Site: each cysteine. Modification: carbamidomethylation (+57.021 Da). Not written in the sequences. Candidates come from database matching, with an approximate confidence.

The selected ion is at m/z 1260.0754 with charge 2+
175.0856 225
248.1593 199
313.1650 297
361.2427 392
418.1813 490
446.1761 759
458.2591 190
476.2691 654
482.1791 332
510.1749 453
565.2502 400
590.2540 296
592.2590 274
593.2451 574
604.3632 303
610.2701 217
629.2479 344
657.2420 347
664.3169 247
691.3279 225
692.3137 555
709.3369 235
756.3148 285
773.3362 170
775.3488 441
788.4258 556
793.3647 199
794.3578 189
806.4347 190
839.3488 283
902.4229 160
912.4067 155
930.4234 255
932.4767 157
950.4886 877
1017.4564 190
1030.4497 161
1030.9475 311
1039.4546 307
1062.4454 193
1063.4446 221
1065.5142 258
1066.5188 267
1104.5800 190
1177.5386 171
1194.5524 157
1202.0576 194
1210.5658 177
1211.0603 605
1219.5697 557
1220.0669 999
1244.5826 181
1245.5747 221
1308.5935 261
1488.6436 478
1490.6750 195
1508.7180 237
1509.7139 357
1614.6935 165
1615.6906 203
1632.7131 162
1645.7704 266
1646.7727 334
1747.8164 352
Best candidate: QM(+15.99)GGHFVTHSLNEDGSW(+15.99)KDLTK
Estimated confidence: likely, 80%
Other possibilities: QMGGH(+15.99)FVTHSLNEDGSW(+15.99)KDLTK [long shot, 5%]
From protein: 3-methyl-2-oxobutanoate dehydrogenase (2-methylpropanoyl-transferring) (Fjoh_4512, A5FBA2) | Residues: 112-133 | Taxon: Flavobacterium johnsoniae
Explained peaks, assuming the first:
y2	248.1593
y3	361.2427
y4-H2O	458.2591
y4	476.2691
b5-NH3	510.1749
y5	604.3632
b6-CH4SO	610.2701
b6-NH3	657.2420
b7-CH4SO	709.3369
b7-NH3	756.3148
b7	773.3362
y6-H2O	788.4258
y6	806.4347
y8-H2O	932.4767
y8	950.4886
y9	1065.5142
y9 iso1	1066.5188
y10-NH3	1177.5386
y10	1194.5524
y11	1308.5935
y13	1508.7180
y13 iso1	1509.7139
y14	1645.7704
y14 iso1	1646.7727

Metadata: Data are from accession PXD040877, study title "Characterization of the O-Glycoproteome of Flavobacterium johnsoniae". Organism: Flavobacterium johnsoniae UW101. Sample conditions: strain: UW101; material: soluble fraction; extract: SDS-PAGE gel bands, trypsin digest. The protease here was trypsin. Note that the instrument was Orbitrap Fusion Lumos.